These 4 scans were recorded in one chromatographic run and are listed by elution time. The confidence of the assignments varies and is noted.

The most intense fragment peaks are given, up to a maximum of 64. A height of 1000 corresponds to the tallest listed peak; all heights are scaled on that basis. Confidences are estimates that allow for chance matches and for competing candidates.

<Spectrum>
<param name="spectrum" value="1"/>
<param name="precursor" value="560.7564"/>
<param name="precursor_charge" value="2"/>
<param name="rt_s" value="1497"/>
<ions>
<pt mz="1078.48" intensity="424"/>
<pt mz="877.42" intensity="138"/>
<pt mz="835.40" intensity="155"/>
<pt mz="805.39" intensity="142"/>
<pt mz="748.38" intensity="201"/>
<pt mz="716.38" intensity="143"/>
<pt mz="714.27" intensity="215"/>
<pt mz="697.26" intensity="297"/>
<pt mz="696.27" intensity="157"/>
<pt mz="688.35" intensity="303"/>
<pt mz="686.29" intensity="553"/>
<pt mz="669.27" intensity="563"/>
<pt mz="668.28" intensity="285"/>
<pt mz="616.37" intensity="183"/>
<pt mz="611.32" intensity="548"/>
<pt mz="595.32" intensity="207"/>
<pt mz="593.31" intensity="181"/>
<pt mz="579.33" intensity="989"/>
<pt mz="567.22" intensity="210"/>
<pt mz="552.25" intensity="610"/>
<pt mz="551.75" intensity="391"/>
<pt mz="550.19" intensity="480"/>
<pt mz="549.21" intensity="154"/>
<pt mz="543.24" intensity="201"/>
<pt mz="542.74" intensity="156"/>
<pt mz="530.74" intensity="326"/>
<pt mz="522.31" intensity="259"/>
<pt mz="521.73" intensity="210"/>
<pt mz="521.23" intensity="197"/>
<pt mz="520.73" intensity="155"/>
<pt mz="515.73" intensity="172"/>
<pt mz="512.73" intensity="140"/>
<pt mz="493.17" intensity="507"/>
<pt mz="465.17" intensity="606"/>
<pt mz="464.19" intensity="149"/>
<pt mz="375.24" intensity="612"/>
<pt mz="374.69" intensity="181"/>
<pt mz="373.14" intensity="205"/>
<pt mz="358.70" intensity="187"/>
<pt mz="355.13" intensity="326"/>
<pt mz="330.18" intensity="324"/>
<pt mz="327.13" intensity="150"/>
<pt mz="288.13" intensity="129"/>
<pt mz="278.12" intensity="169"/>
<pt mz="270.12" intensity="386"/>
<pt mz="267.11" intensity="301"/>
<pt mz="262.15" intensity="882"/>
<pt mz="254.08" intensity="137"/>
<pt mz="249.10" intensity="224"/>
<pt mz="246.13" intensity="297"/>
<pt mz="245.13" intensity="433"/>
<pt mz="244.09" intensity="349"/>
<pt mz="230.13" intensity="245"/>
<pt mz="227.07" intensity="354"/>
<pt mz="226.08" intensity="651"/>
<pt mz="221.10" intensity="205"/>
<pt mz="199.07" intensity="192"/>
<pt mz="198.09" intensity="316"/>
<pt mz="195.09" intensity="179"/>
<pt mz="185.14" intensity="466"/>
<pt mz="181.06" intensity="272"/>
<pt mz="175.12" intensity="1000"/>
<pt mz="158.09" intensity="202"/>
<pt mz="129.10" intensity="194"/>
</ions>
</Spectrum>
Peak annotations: no assignments
Shortlist: no peptide assigned

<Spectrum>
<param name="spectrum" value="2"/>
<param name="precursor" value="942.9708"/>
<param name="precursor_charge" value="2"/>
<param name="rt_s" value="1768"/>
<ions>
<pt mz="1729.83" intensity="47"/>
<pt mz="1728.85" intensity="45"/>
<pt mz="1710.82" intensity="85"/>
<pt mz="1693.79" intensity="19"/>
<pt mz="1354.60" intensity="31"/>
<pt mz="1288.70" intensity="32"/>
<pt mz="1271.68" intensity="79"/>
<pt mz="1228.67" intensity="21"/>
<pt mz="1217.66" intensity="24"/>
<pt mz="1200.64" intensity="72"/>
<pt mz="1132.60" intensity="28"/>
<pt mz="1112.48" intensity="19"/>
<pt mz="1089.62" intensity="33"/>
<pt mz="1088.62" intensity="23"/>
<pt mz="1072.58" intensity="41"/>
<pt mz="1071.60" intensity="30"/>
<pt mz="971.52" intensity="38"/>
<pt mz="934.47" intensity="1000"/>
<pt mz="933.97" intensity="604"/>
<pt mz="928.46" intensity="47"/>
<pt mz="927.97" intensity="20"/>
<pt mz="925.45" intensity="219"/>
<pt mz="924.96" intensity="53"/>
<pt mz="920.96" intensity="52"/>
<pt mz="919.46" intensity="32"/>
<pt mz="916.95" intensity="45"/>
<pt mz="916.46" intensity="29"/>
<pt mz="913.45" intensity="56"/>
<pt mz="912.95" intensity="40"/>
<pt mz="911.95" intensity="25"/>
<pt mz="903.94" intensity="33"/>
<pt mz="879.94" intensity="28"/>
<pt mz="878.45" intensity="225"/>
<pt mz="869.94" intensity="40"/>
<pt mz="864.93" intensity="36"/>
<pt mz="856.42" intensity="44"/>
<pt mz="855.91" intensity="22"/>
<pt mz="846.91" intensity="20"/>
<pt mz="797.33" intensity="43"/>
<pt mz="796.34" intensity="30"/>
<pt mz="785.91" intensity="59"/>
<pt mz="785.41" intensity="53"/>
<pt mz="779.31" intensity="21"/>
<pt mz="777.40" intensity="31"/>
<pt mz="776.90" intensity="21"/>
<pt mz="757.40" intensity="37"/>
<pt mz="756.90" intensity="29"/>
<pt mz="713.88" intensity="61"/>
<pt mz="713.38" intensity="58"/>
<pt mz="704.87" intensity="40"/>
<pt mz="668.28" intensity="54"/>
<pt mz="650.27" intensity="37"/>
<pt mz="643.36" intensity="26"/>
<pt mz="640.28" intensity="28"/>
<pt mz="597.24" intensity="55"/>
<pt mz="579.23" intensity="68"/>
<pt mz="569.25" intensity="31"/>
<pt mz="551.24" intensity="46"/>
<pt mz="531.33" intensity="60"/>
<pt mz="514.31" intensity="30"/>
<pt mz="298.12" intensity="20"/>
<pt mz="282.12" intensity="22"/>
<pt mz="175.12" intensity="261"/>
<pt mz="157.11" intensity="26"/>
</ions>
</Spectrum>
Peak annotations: 175.12 = y(1), 531.33 = y(4), 1217.66 = y(10), 1288.70 = y(11), 713.38 = y(12)(2+), 756.90 = y(13)(2+), 785.41 = y(14)(2+), 878.45 = y(15)(2+), 597.24 = b(5), 668.28 = b(6), 796.34 = b(7), 1112.48 = b(10), 1354.60 = b(12), 1710.82 = b(15), 855.91 = b(15)(2+), 157.11 = y(1)-18, 514.31 = y(4)-17, 643.36 = y(5)-17, 971.52 = y(8)-17, 1072.58 = y(9)-17, 1200.64 = y(10)-17, 1271.68 = y(11)-17, 704.87 = y(12)-17(2+), 776.90 = y(14)-17(2+), 869.94 = y(15)-17(2+), 298.12 = b(2)-18, 579.23 = b(5)-18, 650.27 = b(6)-18, 779.31 = b(7)-17, 1693.79 = b(15)-17, 846.91 = b(15)-18(2+), 569.25 = a(5), 640.28 = a(6), 933.97 = p-18(2+), 934.47 = p-17(2+), 282.12 = internal GSH, 713.88 = y(12)(2+)+i, 757.40 = y(13)(2+)+i, 777.40 = y(14)-17(2+)+i, 785.91 = y(14)(2+)+i, 856.42 = b(15)(2+)+i
Shortlist: {"EWGSHAQTSQIQ[+0.9840]SIRR": "very strong"}
Explained intensity: 78%
Bond coverage: 10 of 15
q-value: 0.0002
Organism: Homo sapiens

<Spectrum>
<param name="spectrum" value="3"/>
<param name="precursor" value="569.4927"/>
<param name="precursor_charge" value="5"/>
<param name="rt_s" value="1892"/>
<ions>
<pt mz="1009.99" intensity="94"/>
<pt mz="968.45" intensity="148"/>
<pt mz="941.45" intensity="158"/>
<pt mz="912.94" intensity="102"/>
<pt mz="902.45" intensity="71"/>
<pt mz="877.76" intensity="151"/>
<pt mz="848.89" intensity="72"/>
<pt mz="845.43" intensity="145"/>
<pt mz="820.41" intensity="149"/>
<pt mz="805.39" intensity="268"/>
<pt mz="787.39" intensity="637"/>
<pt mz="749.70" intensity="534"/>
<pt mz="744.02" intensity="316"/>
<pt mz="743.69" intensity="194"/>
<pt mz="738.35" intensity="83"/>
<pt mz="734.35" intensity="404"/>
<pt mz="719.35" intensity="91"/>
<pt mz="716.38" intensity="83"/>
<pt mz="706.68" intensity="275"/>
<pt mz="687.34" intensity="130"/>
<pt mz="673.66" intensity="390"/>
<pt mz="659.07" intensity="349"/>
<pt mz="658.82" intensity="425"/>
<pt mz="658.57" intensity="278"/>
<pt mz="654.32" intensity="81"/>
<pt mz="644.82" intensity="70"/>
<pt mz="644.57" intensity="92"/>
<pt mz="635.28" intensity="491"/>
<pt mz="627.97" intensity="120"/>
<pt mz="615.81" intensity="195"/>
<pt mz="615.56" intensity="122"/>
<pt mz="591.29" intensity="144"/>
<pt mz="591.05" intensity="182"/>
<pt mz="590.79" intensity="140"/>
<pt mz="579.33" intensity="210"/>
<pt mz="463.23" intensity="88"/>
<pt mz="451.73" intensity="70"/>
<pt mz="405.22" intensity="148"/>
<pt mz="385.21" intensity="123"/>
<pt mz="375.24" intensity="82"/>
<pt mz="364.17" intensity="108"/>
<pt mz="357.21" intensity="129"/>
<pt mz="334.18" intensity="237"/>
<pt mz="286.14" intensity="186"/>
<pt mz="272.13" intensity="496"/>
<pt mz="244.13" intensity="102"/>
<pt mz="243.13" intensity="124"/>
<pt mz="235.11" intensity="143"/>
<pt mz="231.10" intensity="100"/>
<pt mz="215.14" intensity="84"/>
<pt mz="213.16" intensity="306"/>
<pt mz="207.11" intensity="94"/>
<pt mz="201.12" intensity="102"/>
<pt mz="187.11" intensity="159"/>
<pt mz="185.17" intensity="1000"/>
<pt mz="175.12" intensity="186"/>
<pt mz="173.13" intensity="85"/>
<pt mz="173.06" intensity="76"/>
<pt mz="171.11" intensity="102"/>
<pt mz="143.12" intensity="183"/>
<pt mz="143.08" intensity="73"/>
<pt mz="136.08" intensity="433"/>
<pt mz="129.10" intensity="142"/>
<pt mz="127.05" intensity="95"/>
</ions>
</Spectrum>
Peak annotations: 175.12 = y(1), 375.24 = y(3), 579.33 = y(5), 716.38 = y(6), 845.43 = y(7), 687.34 = y(11)(2+), 848.89 = y(13)(2+), 912.94 = y(14)(2+), 941.45 = y(15)(2+), 627.97 = y(15)(3+), 1009.99 = y(16)(2+), 673.66 = y(16)(3+), 706.68 = y(17)(3+), 749.70 = y(18)(3+), 787.39 = y(19)(3+), 820.41 = y(20)(3+), 877.76 = y(22)(3+), 213.16 = b(2), 385.21 = b(4), 185.17 = a(2), 357.21 = a(4), 272.13 = internal GDV, 286.14 = internal LGD, 405.22 = internal GFIS
Shortlist: {"VLGDVIEVHGKH[+57.0215]EERQDEHGFISR": "weak", "VLGDVIEVHGKHE[+57.0215]ERQDEHGFISR": "very weak", "VLGDVIEVHGKHEERQDE[+57.0215]HGFISR": "very weak"}
Localization is not certain.

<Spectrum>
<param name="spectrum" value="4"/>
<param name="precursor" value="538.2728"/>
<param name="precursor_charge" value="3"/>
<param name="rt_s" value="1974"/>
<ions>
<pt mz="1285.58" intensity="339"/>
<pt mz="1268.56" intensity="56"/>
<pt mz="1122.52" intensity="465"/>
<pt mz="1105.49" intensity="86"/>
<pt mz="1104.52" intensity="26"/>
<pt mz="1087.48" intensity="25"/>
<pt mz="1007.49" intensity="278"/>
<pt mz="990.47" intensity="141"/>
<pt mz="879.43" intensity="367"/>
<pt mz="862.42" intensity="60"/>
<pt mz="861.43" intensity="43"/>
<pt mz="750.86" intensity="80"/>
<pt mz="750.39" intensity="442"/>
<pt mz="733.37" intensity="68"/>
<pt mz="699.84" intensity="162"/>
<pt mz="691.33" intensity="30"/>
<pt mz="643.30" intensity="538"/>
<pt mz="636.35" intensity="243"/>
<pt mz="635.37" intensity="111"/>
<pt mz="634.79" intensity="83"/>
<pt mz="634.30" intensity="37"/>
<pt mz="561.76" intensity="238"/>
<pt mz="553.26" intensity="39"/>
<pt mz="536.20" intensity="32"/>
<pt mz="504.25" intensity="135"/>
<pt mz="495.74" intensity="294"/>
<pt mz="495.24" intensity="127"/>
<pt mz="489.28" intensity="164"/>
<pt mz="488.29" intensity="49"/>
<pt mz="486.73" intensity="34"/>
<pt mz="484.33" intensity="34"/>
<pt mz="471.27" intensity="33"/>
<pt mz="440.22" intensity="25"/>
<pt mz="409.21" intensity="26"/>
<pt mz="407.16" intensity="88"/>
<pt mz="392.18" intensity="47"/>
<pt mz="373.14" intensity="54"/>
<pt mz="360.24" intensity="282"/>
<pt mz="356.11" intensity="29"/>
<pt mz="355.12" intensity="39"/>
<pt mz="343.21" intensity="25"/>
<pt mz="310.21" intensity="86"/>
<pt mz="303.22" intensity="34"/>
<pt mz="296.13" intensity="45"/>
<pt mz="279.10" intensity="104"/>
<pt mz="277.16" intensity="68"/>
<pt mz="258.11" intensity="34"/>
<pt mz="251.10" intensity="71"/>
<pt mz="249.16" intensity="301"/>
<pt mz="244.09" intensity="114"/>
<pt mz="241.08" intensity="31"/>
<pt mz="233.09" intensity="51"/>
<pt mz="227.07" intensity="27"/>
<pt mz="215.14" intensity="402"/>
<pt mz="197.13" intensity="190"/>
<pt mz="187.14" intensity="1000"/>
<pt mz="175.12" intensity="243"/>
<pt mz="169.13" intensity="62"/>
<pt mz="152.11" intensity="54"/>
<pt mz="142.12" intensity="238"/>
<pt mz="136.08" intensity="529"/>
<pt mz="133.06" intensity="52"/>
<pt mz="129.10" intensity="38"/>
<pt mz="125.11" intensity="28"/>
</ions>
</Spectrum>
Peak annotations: 175.12 = y(1), 303.22 = y(2), 360.24 = y(3), 489.28 = y(4), 636.35 = y(5), 750.39 = y(6), 879.43 = y(7), 440.22 = y(7)(2+), 1007.49 = y(8), 504.25 = y(8)(2+), 1122.52 = y(9), 561.76 = y(9)(2+), 1285.58 = y(10), 643.30 = y(10)(2+), 699.84 = y(11)(2+), 215.14 = b(2), 343.21 = y(3)-17, 471.27 = y(4)-18, 733.37 = y(6)-17, 861.43 = y(7)-18, 990.47 = y(8)-17, 495.24 = y(8)-18(2+), 495.74 = y(8)-17(2+), 1104.52 = y(9)-18, 1105.49 = y(9)-17, 553.26 = y(9)-17(2+), 1268.56 = y(10)-17, 634.79 = y(10)-17(2+), 691.33 = y(11)-17(2+), 197.13 = b(2)-18, 310.21 = b(3)-18, 187.14 = a(2), 244.09 = internal DQ, 249.16 = internal IY-28, 251.10 = internal YD-28, 258.11 = internal QE, 277.16 = internal IY, 279.10 = internal YD, 355.12 = internal DQE-18, 373.14 = internal DQE, 392.18 = internal IYD, 407.16 = internal YDQ, 536.20 = internal YDQE, 136.08 = imm. Y
Shortlist: {"ITIYDQENFQ[+0.9840]GKR": "moderate", "ITIYDQEN[+0.9840]FQGKR": "very weak"}
Localization is not certain.
Organism: Homo sapiens

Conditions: The biological source of the sample is Homo sapiens. Experimental condition: material: lens fiber cells; extract: urea-insoluble fraction; lens region: outer nucleus. The sample was digested using trypsin. Instrument = Q Exactive; fragmentation = HCD.